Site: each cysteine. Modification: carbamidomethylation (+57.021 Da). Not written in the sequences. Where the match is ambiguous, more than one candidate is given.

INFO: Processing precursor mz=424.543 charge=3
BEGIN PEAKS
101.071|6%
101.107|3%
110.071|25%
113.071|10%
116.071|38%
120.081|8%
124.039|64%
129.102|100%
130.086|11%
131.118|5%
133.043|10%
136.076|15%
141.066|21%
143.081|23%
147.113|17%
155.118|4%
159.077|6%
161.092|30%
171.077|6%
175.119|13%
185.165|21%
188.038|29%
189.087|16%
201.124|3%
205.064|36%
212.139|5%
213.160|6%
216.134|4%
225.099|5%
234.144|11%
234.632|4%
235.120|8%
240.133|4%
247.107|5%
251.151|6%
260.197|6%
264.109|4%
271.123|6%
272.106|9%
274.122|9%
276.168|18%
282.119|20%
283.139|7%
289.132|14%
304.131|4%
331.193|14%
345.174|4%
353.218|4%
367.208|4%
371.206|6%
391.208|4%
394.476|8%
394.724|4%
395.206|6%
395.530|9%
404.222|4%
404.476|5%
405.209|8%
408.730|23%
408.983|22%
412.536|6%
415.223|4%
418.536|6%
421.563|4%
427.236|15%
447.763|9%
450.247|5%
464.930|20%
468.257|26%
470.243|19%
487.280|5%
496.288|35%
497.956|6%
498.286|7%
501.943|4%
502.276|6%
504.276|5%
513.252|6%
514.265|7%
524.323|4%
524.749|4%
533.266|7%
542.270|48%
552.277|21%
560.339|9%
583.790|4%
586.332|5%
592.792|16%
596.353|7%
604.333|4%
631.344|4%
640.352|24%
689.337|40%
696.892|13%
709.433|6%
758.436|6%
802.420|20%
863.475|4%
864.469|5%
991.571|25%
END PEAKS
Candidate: STGSHLHFETR
ID confidence: very high, 99%
Bonds covered: 9 of 10
Order not fixed by the main ion series: G3-S4
Peak annotations: immonium H (110.07) | immonium F (120.08) | a2 (161.09) | b2-H2O (171.08) | y1 (175.12) | b2 (189.09) | internal-GSH-H2O (264.11) | y2 (276.17) | internal-GSH (282.12) | b6-H2O^2 (283.14) | y5^2 (345.17) | internal-GSHL (395.21) | y10^3 (395.53) | y3 (405.21) | parent-H2O^3 (418.54) | y7^2 (470.24) | y9-H2O^2 (533.27) | y9^2 (542.27) | y4 (552.28) | y10-H2O^2 (583.79) | y10^2 (592.79) | y5 (689.34) | y6 (802.42)
Probable co-eluting peptide: GM[Oxidation]VLCKPGQIKPHSK/4 at m/z 424.73, with y1 (147.11) | b2 (205.06) | y2 (234.14) | b3 (304.13) | y3 (371.21) | y4 (468.26) | y5 (596.35) | y6 (709.43) | y9 (991.57)

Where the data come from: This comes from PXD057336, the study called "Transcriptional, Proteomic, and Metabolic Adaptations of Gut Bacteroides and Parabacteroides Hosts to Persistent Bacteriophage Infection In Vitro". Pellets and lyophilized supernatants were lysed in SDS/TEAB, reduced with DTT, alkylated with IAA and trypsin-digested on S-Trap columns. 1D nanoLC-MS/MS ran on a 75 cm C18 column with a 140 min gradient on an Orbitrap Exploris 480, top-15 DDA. Proteins were digested with trypsin. Data were collected with HCD fragmentation on Orbitrap Exploris 480.